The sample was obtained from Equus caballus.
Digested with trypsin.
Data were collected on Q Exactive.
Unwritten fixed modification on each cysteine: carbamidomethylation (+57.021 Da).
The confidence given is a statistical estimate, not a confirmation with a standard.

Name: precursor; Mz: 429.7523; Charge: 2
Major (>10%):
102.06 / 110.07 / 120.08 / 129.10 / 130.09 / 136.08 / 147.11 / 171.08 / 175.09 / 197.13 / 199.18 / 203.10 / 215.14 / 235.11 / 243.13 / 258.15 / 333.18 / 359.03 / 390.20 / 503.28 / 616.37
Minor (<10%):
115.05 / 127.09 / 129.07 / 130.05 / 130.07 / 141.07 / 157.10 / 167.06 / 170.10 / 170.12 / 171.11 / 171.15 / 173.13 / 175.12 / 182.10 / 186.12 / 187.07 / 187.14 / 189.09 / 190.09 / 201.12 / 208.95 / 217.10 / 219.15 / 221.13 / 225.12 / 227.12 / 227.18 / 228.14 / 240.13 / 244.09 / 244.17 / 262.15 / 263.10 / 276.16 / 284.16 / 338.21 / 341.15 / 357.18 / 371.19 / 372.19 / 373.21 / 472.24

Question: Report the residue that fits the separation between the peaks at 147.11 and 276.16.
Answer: It works out to 129.05, which fits glutamate (E) (residue mass 129.04).

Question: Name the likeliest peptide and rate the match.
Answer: ELLIGGEK
P(correct): 99%

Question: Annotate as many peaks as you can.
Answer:
* 390.20 = y4
* 215.14 = a2
* 129.10 = y1-H2O
* 503.28 = y5
* 147.11 = y1
* 616.37 = y6
* 130.09 = y1-NH3
* 102.06 = a1
* 243.13 = b2
* 333.18 = y3
* 258.15 = y2-H2O
* 225.12 = b2-H2O
* 276.16 = y2
* 244.09 = internal-GGE
* 357.18 = internal-IGGE
* 228.14 = internal-IGG
* 372.19 = y4-H2O
* 338.21 = b3-H2O

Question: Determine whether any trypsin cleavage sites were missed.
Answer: None were missed.

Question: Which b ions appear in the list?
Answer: b2.